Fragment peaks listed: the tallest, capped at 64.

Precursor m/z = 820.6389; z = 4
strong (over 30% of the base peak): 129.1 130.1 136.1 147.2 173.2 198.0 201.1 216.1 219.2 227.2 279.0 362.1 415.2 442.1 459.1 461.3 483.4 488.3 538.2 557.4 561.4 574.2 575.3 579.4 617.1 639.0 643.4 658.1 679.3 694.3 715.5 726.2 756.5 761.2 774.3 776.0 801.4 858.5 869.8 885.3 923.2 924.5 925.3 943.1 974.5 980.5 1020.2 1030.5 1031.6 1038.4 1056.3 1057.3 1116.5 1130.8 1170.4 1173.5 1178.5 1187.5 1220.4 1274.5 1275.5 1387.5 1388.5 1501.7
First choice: MM(+15.99)VDKDGQVTVTNDGATILSMMDVDHQIAK - 70%; alternatively M(+15.99)MVDKDGQVTVTNDGATILSMMDVDHQIAK - 30%
Precursor neutral mass: 3278.526 Da
Peak assignments (top candidate):
279.0,b2
459.1,y4
461.3,b8 2+
561.4,b10 2+
923.2,y17 2+
925.3,y8
1030.5,y19 2+
1056.3,y9
1057.3,y9 iso1
1130.8,y21 2+
1178.5,b22 2+
1187.5,y10
1274.5,y11
1275.5,y11 iso1
1387.5,y12
1501.7,y28 2+

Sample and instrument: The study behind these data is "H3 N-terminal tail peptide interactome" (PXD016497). Taxon: Xenopus laevis. Conditions of this sample: material: egg extract; extract: biotinylated H3.3 N-terminal tail peptide pull-down, streptavidin beads. Protease: trypsin. The peptide ions were fragmented by HCD; the mass spectrometer was Orbitrap Fusion. Fragment m/z values are accurate only to about 0.5.